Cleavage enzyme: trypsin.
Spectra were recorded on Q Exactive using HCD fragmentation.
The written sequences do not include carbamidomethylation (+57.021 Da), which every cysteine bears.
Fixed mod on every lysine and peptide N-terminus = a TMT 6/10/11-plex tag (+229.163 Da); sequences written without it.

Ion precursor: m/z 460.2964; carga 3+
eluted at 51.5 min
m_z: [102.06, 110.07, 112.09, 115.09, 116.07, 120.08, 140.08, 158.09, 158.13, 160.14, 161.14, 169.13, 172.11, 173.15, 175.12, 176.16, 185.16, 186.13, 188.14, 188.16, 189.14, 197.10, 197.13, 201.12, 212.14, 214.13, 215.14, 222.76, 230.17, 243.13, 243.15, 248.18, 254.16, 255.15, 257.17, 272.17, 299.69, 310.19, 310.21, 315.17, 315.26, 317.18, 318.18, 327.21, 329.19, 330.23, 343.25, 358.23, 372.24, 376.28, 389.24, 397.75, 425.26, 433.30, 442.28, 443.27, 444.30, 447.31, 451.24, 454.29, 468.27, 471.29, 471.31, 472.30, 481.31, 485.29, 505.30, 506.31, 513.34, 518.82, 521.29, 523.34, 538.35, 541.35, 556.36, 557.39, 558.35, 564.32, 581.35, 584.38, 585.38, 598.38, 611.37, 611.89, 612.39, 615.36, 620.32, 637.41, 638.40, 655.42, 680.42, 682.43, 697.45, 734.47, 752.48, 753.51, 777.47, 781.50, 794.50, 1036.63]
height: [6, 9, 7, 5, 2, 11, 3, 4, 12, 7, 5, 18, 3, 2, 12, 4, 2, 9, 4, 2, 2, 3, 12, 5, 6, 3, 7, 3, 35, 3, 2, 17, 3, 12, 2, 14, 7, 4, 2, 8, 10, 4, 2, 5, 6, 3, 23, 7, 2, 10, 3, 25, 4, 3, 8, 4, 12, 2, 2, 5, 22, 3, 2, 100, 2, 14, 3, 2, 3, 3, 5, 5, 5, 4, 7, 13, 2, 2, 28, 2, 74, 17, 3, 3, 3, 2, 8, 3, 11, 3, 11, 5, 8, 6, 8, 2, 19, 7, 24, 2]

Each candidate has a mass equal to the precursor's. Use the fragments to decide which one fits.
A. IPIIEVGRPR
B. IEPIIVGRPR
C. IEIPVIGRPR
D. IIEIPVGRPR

C
For the b and y ions, the match counts are 7 for A, 11 for B, 17 for C and 10 for D.

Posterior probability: 0.99
Annotation: 175.12 (y1), 272.17 (y2), 485.29 (y4), 243.15 (y4++), 598.38 (y5), 299.69 (y5++), 697.45 (y6), 794.50 (y7), 397.75 (y7++), 454.29 (y8++), 1036.63 (y9), 518.82 (y9++), 343.25 (b1), 472.30 (b2), 585.38 (b3), 682.43 (b4), 781.50 (b5), 158.09 (y1-NH3), 254.16 (y2-H2O), 255.15 (y2-NH3), 468.27 (y4-NH3), 581.35 (y5-NH3), 680.42 (y6-NH3), 777.47 (y7-NH3), 389.24 (y7-NH3++), 315.26 (a1), 444.30 (a2), 557.39 (a3), 169.13 (int PV-CO), 197.13 (int PV), 214.13 (int GR), 215.14 (int EI-CO), 243.13 (int EI), 310.21 (int IPV), 327.21 (int IGR), 523.34 (int PVIGR), 102.06 (imm(E)), 112.09 (imm(R-NH3)), 230.17 (cleaved tag)